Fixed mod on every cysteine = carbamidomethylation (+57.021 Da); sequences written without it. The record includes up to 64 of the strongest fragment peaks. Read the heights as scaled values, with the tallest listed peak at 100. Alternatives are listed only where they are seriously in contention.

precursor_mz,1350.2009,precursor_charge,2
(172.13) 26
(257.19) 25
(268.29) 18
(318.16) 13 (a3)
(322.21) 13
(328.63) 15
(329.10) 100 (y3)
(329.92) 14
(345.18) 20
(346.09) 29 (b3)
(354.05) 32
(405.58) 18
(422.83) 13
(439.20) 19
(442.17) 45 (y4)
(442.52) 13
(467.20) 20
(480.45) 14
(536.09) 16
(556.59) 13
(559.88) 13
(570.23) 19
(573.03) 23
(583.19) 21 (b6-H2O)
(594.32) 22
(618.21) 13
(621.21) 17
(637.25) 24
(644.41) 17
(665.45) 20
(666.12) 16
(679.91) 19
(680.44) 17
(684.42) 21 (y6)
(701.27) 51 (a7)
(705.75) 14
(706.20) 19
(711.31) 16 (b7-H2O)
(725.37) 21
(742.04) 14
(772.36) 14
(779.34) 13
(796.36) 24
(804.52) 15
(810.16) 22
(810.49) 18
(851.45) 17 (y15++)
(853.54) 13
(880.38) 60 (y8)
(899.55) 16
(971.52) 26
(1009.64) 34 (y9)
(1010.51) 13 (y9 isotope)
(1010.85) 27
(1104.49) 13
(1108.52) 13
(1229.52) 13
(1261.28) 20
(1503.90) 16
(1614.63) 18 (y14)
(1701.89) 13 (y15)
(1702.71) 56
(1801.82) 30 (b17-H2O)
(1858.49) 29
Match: (ac)-VFGPASQLGVSLFEDTEPVELLPGR
Probability correct: 0.90
Bond coverage: 8 of 24 | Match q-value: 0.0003 | Protein: Phycobilisome linker polypeptide (Tery_4104, Q10XB2) | Organism: Trichodesmium erythraeum | Measured neutral mass: 2698.387 Da

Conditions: Material from Trichodesmium erythraeum IMS101 was analysed. The sample: strain: IMS101. Digest: trypsin. Acquisition was done on Orbitrap Fusion. MS2 resolution: low (0.5 m/z tolerance).